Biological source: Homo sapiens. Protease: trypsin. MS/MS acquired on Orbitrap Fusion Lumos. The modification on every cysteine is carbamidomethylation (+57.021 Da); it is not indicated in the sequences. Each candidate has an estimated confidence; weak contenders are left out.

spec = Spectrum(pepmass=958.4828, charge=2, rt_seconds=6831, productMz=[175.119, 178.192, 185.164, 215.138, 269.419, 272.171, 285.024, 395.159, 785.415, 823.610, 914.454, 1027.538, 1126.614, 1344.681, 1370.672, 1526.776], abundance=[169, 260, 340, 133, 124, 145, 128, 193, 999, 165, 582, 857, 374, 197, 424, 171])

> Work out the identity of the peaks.
785.415: y7; 1027.538: y9; 914.454: y8; 1370.672: y12; 1126.614: y10; 1526.776: y14; 175.119: y1; 272.171: y2; 215.138: a2

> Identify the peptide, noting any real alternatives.
IEFGVDEVIEPSDTLPR
Match confidence: 0.99